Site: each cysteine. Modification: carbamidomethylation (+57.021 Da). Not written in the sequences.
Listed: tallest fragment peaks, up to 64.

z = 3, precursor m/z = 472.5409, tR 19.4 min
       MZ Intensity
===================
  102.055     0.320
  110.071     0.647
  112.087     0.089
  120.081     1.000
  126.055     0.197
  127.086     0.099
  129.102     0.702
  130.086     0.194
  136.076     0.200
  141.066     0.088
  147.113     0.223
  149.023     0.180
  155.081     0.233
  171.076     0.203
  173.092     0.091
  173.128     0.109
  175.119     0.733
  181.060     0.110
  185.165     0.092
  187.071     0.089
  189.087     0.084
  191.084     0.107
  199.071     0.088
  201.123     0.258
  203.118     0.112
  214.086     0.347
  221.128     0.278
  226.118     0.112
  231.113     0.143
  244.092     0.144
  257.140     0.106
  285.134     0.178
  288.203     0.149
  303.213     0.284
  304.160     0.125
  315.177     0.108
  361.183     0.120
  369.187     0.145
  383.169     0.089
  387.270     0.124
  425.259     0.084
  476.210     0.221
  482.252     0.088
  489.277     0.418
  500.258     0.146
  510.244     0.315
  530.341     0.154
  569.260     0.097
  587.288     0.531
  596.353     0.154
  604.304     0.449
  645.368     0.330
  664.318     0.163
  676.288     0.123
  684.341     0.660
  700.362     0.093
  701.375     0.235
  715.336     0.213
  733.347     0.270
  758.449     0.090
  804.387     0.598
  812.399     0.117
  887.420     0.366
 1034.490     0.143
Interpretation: ESTFM[Oxidation]AEDADRK
Assignment confidence: near certain
Also possible: none found
Modifications: oxidation on M5; Formula: C57H90N16O24S; Backbone bonds with an ion: 7 of 11; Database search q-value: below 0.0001; Neutral mass: 1414.601 Da
Marked peaks: immonium F (120.081); y1-H2O+ (129.102); y7+ (804.387); y5+ (604.304); y4+ (489.277); y8-CH4SO+ (887.420); a1+ (102.055); y2+ (303.213); y6+ (733.347); y1+ (147.113); y8++ (476.210); y6-H2O+ (715.336); y1-NH3+ (130.086); y9-CH4SO+ (1034.490); immonium R-NH3 (112.087); b2-H2O+ (199.071); a2+ (189.087)

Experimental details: The biological material was derived from Schistosoma mansoni. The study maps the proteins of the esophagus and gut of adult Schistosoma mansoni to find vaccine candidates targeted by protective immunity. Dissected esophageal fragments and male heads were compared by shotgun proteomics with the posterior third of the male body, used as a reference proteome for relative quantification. Sample conditions: material: male head; time: adult, 45 days after mouse infection; sex: male. enzyme=trypsin.